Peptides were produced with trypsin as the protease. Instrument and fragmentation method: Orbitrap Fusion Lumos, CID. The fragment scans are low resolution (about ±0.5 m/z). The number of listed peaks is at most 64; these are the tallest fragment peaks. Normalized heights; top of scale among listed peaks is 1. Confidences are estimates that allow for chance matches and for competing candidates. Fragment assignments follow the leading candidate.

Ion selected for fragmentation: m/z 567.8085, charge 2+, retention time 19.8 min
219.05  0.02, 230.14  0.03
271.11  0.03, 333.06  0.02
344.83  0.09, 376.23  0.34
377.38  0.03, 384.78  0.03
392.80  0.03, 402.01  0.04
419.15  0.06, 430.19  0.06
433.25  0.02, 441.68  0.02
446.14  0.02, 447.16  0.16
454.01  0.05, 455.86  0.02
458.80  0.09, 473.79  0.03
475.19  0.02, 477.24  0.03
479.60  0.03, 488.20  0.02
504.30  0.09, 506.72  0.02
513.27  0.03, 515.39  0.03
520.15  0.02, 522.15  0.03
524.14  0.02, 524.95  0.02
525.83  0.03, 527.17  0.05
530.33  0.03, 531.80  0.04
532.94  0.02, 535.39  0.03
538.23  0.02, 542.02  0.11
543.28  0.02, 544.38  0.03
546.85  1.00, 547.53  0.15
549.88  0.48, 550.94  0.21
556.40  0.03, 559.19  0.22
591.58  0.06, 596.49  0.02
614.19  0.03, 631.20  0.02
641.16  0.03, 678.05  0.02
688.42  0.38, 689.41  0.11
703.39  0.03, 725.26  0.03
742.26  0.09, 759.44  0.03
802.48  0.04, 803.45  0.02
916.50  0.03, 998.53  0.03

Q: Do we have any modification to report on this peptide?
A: Affirmative: a TMT 6/10/11-plex tag on K8.

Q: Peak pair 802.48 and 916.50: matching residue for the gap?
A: The peaks are 114.02 apart, matching asparagine (N) with residue mass 114.04.

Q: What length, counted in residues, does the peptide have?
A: Number of residues: 8.

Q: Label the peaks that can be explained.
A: 376.23: y1 +K[+229.1629], 504.30: y2 +Q, 688.42: y4 +PS, 344.83: y4(2+), 802.48: y5 +N, 916.50: y6 +N, 458.80: y6(2+), 219.05: b2 +FA, 333.06: b3 +N, 447.16: b4 +N, 544.38: b5 +P, 631.20: b6 +S, 759.44: b7 +Q, 430.19: b4-NH3, 527.17: b5-NH3, 614.19: b6-NH3, 742.26: b7-NH3, 419.15: a4, 377.38: y1 13C, 689.41: y4 13C, 803.45: y5 13C

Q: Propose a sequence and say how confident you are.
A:
1. FANNPSQK[+229.1629] 99%

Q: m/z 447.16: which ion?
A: The ion at m/z 447.16 is b4, corresponding to the first 4 residues (FANN), charge 1+.

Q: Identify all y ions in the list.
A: y1, y2, y4, y5 and y6.

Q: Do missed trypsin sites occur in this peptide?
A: The peptide contains none.